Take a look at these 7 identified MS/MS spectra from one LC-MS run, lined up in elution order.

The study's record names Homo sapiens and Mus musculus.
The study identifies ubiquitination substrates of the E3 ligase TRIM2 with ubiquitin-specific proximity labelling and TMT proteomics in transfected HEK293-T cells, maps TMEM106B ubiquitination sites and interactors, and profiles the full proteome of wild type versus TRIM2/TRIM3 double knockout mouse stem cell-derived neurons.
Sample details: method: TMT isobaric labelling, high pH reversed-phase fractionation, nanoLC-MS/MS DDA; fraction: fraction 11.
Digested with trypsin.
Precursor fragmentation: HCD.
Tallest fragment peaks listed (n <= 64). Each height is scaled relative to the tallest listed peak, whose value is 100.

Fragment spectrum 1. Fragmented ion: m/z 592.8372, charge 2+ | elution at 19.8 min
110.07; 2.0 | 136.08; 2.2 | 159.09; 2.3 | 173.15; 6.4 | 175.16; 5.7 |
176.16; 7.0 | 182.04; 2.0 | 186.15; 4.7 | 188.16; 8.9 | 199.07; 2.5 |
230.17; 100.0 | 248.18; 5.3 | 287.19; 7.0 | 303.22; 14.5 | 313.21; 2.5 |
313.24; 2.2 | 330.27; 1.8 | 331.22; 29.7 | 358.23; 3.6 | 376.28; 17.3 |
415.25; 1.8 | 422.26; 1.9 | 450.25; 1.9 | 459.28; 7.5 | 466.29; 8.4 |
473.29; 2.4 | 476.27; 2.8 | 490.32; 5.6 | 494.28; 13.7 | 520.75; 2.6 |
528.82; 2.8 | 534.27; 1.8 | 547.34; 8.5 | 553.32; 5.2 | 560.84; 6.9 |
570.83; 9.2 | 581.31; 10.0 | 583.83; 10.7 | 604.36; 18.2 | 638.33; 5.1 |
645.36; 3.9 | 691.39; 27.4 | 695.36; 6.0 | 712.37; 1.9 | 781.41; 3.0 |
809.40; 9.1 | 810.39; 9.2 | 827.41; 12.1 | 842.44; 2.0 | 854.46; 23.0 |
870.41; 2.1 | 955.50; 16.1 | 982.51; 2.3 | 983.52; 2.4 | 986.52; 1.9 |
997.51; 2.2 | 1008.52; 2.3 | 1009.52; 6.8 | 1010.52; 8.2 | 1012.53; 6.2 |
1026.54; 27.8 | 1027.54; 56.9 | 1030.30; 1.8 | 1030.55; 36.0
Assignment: [TMT6plex]-TYSGGNK[TMT6plex], probability 0.99
Modifications: a TMT 6/10/11-plex tag on the N-terminus and a TMT 6/10/11-plex tag on K7
Theoretical neutral mass: 1183.6603 Da
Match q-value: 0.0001
Precursor neutral mass: 1183.660 Da
Fragment ions:
m/z 230.17: intact tag
m/z 331.22: b1+
m/z 691.39: y5+
m/z 854.46: y6+
m/z 604.36: y4+
m/z 376.28: y1+
m/z 303.22: a1+
m/z 494.28: b2+
m/z 583.83: p-H2O++
m/z 581.31: b3+
m/z 809.40: b6+
m/z 547.34: y3+
m/z 466.29: a2+
m/z 695.36: b5+
m/z 490.32: y2+
m/z 553.32: a3+
m/z 638.33: b4+
m/z 781.41: a6+
m/z 476.27: b2-H2O+
m/z 473.29: y2-NH3+
m/z 136.08: immonium Y

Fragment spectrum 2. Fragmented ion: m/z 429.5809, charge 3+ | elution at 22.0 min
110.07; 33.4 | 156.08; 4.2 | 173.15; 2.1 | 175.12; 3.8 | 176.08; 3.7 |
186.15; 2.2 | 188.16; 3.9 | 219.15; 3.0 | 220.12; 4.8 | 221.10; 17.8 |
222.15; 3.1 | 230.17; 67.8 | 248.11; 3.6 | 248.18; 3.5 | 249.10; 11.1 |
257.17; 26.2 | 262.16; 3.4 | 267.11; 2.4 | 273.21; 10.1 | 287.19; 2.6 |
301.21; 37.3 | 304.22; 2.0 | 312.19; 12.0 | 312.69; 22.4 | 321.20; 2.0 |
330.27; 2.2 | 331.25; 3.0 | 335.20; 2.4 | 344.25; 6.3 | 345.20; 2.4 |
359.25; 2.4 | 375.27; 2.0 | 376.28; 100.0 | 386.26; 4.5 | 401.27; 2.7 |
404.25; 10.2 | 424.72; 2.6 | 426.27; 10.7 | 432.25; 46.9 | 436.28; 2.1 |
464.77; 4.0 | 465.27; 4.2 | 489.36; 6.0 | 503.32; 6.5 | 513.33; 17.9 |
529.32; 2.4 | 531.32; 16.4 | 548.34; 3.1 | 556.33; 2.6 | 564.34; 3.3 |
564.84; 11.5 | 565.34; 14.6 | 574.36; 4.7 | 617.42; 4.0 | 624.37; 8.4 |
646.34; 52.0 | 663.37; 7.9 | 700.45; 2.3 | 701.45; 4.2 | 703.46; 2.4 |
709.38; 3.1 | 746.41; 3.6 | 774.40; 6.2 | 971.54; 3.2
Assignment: [TMT6plex]-AMVDQHK[TMT6plex], probability 0.99
Modifications: a TMT 6/10/11-plex tag on the N-terminus and a TMT 6/10/11-plex tag on K7
Theoretical neutral mass: 1285.7218 Da
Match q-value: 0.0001
Precursor neutral mass: 1285.721 Da
Fragment ions:
m/z 376.28: y1+
m/z 230.17: intact tag
m/z 646.34: b4+
m/z 432.25: b2+
m/z 301.21: b1+
m/z 110.07: immonium H
m/z 257.17: y2++
m/z 312.69: y3-NH3++
m/z 513.33: y2+
m/z 531.32: b3+
m/z 404.25: a2+
m/z 273.21: a1+
m/z 624.37: y3-NH3+
m/z 503.32: a3+
m/z 774.40: b5+
m/z 746.41: a5+
m/z 359.25: y1-NH3+
m/z 321.20: y3++

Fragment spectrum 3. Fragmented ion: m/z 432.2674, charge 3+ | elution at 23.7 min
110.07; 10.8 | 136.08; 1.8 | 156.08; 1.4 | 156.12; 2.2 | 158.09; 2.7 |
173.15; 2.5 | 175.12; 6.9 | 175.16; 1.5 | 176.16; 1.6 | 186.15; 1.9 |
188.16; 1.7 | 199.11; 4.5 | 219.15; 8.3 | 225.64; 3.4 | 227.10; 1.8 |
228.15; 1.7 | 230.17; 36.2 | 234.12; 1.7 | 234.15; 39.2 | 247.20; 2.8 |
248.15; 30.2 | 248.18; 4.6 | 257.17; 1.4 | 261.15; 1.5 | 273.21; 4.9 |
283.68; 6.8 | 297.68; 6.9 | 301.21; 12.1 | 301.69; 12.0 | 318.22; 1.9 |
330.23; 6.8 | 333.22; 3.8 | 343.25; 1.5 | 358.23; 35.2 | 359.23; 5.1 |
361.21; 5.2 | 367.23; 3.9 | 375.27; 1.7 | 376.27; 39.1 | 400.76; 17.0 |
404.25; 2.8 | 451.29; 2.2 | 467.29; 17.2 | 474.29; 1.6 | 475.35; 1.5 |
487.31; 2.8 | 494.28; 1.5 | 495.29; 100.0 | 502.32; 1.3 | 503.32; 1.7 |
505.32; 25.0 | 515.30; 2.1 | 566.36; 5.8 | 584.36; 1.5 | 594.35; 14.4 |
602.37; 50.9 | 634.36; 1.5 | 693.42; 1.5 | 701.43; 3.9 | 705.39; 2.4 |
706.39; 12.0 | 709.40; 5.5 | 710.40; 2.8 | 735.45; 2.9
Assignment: [TMT6plex]-QHVVPEK[TMT6plex], probability 0.99
Modifications: a TMT 6/10/11-plex tag on the N-terminus and a TMT 6/10/11-plex tag on K7
Theoretical neutral mass: 1293.7811 Da
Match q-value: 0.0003
Precursor neutral mass: 1293.780 Da
Fragment ions:
m/z 495.29: b2+
m/z 602.37: y3+
m/z 376.27: y1+
m/z 230.17: intact tag
m/z 358.23: b1+
m/z 248.15: b2++
m/z 505.32: y2+
m/z 467.29: a2+
m/z 594.35: b3+
m/z 301.69: y3++
m/z 110.07: immonium H
m/z 297.68: b3++
m/z 330.23: a1+
m/z 566.36: a3+
m/z 199.11: PE-CO internal
m/z 701.43: y4+
m/z 487.31: y2-H2O+
m/z 227.10: PE internal
m/z 584.36: y3-H2O+
m/z 693.42: b4+

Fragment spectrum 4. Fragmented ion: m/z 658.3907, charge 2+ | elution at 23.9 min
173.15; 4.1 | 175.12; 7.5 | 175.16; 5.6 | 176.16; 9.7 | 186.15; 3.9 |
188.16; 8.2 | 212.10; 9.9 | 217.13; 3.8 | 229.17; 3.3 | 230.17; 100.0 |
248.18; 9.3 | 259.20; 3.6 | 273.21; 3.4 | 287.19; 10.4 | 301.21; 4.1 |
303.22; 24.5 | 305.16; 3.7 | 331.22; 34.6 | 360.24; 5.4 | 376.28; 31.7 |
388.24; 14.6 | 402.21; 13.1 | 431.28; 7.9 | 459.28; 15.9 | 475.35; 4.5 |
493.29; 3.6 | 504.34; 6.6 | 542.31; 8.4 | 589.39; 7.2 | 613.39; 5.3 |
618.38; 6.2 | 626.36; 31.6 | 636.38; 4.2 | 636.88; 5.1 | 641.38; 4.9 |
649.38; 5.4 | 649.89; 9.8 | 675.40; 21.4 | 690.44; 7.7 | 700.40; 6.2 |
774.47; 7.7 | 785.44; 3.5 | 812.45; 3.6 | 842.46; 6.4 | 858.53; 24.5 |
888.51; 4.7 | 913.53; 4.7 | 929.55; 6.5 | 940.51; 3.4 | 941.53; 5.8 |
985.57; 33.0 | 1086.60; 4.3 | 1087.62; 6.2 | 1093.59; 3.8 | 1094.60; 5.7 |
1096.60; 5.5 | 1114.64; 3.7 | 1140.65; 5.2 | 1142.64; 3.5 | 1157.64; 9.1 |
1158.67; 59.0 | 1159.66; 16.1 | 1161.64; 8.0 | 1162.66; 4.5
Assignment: [TMT6plex]-TPNVGNQK[TMT6plex], probability 0.99
Modifications: a TMT 6/10/11-plex tag on the N-terminus and a TMT 6/10/11-plex tag on K8
Theoretical neutral mass: 1314.7661 Da
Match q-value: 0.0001
Precursor neutral mass: 1314.767 Da
Fragment ions:
m/z 230.17: intact tag
m/z 331.22: b1+
m/z 985.57: y7+
m/z 376.28: y1+
m/z 303.22: a1+
m/z 675.40: y4+
m/z 649.89: p-NH3++
m/z 542.31: b3+
m/z 774.47: y5+
m/z 504.34: y2+
m/z 618.38: y3+
m/z 649.38: p-H2O++
m/z 613.39: a4+
m/z 641.38: b4+
m/z 888.51: y6+
m/z 493.29: y7++
m/z 812.45: b6+
m/z 940.51: b7+

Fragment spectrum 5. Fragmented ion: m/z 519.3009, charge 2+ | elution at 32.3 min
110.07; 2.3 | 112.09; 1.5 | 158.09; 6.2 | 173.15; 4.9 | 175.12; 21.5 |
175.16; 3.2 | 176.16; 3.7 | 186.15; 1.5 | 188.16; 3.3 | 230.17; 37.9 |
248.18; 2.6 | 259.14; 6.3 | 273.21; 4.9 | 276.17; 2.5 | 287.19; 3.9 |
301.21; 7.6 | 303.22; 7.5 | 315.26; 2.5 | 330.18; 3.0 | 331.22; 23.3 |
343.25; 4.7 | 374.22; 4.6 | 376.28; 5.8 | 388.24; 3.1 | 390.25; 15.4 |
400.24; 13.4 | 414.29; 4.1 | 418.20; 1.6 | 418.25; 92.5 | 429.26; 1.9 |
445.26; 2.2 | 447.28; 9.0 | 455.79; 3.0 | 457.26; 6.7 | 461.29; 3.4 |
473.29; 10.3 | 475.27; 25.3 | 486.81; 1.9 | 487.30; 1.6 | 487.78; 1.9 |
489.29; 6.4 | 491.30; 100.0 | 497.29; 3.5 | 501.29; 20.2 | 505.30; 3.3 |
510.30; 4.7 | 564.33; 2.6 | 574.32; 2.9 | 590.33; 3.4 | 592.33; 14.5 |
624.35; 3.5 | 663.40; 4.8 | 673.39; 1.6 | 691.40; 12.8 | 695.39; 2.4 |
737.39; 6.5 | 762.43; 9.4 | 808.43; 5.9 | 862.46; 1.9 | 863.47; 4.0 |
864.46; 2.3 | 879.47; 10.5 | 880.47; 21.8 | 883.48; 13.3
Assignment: [TMT6plex]-AFGSVATR, probability 0.99
Modifications: a TMT 6/10/11-plex tag on the N-terminus
Theoretical neutral mass: 1036.5868 Da
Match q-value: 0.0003
Precursor neutral mass: 1036.587 Da
Fragment ions:
m/z 230.17: intact tag
m/z 175.12: y1+
m/z 592.33: b4+
m/z 691.40: b5+
m/z 762.43: b6+
m/z 301.21: b1+
m/z 737.39: y7+
m/z 259.14: y2-NH3+
m/z 158.09: y1-NH3+
m/z 273.21: a1+
m/z 663.40: a5+
m/z 510.30: p-H2O++
m/z 590.33: y6+
m/z 505.30: b3+
m/z 330.18: y3-NH3+
m/z 574.32: b4-H2O+
m/z 564.33: a4+
m/z 276.17: y2+
m/z 673.39: b5-H2O+
m/z 112.09: immonium R-NH3

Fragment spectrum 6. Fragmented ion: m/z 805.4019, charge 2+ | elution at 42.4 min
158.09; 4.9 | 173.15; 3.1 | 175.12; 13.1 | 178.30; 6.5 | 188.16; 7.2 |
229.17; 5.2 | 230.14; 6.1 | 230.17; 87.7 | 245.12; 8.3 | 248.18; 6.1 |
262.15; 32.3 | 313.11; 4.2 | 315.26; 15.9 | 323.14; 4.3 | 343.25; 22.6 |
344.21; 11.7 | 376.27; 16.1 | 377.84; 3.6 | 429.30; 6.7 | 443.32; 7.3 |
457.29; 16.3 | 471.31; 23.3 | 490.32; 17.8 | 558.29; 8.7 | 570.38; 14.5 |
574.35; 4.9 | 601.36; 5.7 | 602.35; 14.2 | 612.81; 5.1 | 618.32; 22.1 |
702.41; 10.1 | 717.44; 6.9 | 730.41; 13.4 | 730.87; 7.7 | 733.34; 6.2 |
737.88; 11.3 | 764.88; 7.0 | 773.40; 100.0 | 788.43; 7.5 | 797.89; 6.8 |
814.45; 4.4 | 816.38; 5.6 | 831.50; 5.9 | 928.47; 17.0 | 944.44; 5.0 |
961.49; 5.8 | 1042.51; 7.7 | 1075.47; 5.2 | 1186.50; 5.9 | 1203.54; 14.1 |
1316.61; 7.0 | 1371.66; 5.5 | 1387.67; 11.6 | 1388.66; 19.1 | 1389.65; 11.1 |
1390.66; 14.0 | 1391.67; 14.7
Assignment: [TMT6plex]-LQMQM[Oxidation]DNLESR, probability 0.90
Modifications: a TMT 6/10/11-plex tag on the N-terminus and oxidation on M5
Theoretical neutral mass: 1608.7803 Da
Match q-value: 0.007
Precursor neutral mass: 1608.789 Da
Fragment ions:
m/z 773.40: p-CH4SO++
m/z 230.17: intact tag
m/z 262.15: y2+
m/z 471.31: b2+
m/z 343.25: b1+
m/z 618.32: y5+
m/z 928.47: b6-CH4SO+
m/z 315.26: a1+
m/z 602.35: b3+
m/z 1203.54: y10-CH4SO+
m/z 730.41: b4+
m/z 175.12: y1+
m/z 702.41: a4+
m/z 245.12: y2-NH3+
m/z 1042.51: b7-CH4SO+
m/z 443.32: a2+
m/z 733.34: y6+
m/z 944.44: y8-CH4SO+
m/z 574.35: a3+
m/z 158.09: y1-NH3+

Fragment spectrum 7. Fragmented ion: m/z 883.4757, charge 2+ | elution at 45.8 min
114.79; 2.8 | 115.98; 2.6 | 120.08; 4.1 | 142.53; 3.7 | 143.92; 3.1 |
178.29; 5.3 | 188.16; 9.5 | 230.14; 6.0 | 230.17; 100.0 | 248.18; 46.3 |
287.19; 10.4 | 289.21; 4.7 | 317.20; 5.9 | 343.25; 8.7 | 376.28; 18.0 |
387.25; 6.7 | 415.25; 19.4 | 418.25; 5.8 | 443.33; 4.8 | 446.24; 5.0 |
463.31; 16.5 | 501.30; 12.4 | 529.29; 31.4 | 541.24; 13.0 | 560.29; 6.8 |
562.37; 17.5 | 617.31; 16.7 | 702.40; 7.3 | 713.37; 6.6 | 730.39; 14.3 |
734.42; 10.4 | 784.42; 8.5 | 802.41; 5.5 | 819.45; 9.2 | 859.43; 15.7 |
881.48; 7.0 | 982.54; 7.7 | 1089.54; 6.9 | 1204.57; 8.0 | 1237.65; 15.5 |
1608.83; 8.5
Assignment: [TMT6plex]-GQNPSATFGDVSK[TMT6plex], probability 0.99
Modifications: a TMT 6/10/11-plex tag on the N-terminus and a TMT 6/10/11-plex tag on K13
Theoretical neutral mass: 1764.9412 Da
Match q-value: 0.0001
Precursor neutral mass: 1764.937 Da
Fragment ions:
m/z 230.17: intact tag
m/z 529.29: b3+
m/z 415.25: b2+
m/z 376.28: y1+
m/z 562.37: y3+
m/z 463.31: y2+
m/z 1237.65: y10+
m/z 501.30: a3+
m/z 287.19: b1+
m/z 734.42: y5+
m/z 784.42: b6+
m/z 1204.57: b10+
m/z 982.54: y7+
m/z 881.48: y6+
m/z 1089.54: b9+
m/z 387.25: a2+
m/z 713.37: b5+
m/z 120.08: immonium F